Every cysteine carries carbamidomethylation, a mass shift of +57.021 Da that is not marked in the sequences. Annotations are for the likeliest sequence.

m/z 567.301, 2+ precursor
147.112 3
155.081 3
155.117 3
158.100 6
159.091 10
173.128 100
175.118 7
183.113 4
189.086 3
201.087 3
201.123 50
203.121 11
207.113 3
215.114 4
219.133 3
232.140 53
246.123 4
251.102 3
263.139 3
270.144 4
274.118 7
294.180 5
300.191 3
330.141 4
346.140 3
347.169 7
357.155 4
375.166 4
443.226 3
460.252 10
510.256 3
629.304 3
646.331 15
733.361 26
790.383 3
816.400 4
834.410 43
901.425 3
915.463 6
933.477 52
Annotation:
159.09 → immonium W
173.13 → a2
175.12 → y1
183.11 → b2-H2O
189.09 → internal TS
201.12 → b2
215.11 → y2-NH3
232.14 → y2
246.12 → internal SW-CO
274.12 → internal SW
300.19 → b3
330.14 → y3-NH3
347.17 → y3
357.16 → internal TSW-H2O
375.17 → internal TSW
443.23 → y4-NH3
460.25 → y4
629.30 → y5-NH3
646.33 → y5
733.36 → y6
816.40 → y7-H2O
834.41 → y7
915.46 → y8-H2O
933.48 → y8
Possible sequences:
1. TVVTSWLDGR	99%
Modifications: none; Formula: C50H80N14O16; Calculated monoisotopic mass: 1132.5877 Da; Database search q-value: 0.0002; Neutral mass: 1132.587 Da; Cleavage: one end was not made by the enzyme

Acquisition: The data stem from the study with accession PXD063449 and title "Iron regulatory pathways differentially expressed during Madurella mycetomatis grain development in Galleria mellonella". Sample origin: Madurella mycetomatis. Experimental condition: strain: MM55; material: mycelia; treatment: iron limitation; time: 7 days; medium: iron-deplete yeast nitrogen base with glucose and glutamine, pH 6.5; extract: SDS lysate, FASP tryptic digest. Proteins were proteolysed with trypsin. Instrument = Q Exactive; fragmentation = HCD.